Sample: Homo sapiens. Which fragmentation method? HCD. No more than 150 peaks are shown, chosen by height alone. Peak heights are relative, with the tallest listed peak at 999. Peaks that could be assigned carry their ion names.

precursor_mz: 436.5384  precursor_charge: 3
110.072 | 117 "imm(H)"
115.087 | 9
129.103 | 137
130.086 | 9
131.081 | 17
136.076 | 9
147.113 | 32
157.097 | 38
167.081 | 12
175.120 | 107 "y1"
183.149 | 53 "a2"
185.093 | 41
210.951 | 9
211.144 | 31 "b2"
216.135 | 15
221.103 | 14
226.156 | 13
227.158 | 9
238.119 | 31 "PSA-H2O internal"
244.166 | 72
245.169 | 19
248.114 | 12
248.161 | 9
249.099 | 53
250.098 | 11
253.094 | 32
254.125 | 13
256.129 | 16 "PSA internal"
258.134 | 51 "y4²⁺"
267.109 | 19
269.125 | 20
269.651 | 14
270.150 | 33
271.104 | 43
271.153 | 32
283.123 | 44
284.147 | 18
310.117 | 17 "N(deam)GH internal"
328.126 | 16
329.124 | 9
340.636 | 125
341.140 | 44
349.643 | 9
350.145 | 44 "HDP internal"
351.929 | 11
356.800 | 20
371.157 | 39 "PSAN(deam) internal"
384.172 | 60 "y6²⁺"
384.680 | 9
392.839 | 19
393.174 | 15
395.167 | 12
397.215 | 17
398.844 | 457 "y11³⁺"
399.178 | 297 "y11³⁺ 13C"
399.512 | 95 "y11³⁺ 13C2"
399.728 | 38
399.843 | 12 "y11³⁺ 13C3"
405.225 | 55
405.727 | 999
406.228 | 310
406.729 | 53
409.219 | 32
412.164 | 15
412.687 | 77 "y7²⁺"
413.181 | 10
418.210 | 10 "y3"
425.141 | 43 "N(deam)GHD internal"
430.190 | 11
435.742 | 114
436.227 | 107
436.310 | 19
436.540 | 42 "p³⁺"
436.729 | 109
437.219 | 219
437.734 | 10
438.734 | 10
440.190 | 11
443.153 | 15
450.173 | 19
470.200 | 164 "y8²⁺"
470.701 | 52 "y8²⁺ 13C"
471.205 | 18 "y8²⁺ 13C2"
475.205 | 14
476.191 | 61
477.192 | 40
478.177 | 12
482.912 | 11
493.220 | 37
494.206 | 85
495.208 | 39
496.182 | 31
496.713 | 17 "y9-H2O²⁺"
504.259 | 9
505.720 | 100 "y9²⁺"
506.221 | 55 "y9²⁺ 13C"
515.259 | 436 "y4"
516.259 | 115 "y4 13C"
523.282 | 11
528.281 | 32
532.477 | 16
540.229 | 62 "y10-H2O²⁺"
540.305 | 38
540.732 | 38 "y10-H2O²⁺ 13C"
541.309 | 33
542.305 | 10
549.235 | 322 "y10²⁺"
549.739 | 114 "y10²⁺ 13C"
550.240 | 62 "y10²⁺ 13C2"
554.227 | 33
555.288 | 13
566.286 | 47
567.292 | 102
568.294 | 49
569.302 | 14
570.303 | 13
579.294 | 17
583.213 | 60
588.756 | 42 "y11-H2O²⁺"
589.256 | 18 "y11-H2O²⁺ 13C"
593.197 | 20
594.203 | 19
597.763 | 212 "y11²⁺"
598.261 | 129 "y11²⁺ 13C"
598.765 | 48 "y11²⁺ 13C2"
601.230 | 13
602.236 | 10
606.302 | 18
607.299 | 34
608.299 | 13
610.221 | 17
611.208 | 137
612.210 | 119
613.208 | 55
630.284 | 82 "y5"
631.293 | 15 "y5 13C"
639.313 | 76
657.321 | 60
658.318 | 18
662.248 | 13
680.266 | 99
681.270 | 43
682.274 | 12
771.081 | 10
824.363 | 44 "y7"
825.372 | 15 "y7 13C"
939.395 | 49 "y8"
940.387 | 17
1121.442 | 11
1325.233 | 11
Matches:
#1 LPSAN(deam)GHDPQDR	almost certain
Calculated monoisotopic mass: 1306.5902 Da; Bonds covered: 10 of 11; Species: Homo sapiens